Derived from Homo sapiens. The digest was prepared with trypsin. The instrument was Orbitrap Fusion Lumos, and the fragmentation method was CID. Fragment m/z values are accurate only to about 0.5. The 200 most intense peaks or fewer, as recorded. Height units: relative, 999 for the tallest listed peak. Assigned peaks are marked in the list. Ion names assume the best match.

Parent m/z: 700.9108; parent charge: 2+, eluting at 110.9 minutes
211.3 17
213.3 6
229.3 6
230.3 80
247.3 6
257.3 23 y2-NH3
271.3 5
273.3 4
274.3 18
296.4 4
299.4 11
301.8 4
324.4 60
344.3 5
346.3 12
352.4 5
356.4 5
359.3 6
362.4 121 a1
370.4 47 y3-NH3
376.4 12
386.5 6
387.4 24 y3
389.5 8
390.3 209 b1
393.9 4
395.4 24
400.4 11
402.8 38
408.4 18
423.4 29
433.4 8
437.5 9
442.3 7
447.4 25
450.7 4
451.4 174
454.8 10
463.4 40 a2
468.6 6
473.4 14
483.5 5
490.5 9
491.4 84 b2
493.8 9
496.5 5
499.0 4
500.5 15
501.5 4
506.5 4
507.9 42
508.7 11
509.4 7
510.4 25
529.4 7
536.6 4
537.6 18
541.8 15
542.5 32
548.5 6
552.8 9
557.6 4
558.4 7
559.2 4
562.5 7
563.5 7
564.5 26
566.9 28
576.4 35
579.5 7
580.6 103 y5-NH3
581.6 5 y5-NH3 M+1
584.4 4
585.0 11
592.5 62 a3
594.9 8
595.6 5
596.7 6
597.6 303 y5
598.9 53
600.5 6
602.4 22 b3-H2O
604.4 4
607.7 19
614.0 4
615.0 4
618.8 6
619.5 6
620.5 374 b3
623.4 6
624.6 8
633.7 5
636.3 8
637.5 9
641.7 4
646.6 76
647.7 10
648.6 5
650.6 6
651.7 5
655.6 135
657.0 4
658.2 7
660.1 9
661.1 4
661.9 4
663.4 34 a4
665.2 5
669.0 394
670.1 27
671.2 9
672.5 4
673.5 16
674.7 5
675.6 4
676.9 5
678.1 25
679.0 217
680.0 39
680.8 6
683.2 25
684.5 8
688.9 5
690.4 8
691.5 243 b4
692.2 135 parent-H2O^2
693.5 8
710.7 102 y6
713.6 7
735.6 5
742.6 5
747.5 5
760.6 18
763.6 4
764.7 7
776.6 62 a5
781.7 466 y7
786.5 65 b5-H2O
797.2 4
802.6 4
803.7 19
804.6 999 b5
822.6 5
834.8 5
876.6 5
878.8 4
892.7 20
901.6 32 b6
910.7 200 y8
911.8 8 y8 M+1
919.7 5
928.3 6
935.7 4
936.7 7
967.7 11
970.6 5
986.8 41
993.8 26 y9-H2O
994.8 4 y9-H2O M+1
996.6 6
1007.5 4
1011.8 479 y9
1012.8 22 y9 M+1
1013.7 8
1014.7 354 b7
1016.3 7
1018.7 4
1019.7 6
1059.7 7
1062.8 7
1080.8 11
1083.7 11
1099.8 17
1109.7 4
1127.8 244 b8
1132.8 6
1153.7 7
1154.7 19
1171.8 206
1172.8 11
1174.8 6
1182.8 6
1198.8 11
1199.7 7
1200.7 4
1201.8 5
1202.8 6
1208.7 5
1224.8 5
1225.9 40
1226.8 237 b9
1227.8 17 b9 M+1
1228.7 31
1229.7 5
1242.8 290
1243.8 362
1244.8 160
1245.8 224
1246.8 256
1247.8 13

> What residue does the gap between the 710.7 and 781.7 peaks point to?
Gap: 71.0 | Match: alanine (A) | Residue mass: 71.0

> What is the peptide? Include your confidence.
#1 (tmt)-C(cam)TEALPLLVR (99%)

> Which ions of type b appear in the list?
b1, b2, b3, b4, b5, b6, b7, b8 and b9.

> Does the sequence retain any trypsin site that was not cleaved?
There are none.